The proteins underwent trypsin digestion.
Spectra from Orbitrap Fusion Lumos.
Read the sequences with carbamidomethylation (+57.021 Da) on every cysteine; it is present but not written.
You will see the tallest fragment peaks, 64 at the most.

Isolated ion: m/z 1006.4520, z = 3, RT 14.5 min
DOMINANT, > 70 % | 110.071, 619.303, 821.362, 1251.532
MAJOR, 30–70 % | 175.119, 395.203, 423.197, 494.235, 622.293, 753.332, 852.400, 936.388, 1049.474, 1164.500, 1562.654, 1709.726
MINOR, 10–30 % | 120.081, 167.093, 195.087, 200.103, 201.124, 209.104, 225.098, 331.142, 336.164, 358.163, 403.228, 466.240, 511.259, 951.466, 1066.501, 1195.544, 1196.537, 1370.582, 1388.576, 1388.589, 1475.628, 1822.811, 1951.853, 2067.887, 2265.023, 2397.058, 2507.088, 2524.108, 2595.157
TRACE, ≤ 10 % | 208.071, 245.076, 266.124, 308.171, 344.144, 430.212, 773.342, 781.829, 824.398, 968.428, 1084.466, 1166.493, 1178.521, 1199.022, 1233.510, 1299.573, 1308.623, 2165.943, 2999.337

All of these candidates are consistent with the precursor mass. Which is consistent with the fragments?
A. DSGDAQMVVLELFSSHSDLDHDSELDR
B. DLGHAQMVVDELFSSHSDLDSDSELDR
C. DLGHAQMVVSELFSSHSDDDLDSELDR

Candidate B: DLGHAQMVVDELFSSHSDLDSDSELDR. Number of matched b and y ions: 3 for A, 28 for B and 13 for C.

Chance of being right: 99%
Explained peaks:
mz,ion
175.119,y1
403.228,y3
619.303,y5
821.362,y7
936.388,y8
1049.474,y9
1164.500,y10
1251.532,y11
1388.589,y12
1475.628,y13
1562.654,y14
781.829,y14^2+
1709.726,y15
1822.811,y16
1951.853,y17
2165.943,y19
2265.023,y20
2524.108,y22
2595.157,y23
423.197,b4
494.235,b5
622.293,b6
753.332,b7
852.400,b8
951.466,b9
1066.501,b10
1195.544,b11
1308.623,b12
1233.510,y11-18
1370.582,y12-18
2507.088,y22-17
1178.521,b11-17
201.124,a2
395.203,a4
466.240,a5
167.093,internal-GH-28
195.087,internal-GH
200.103,internal-AQ
209.104,internal-HA
225.098,internal-SH
245.076,internal-DE
266.124,internal-GHA
308.171,internal-LGH
331.142,internal-AQM
344.144,internal-VDE
358.163,internal-DEL
430.212,internal-AQMV
110.071,immonium H
120.081,immonium F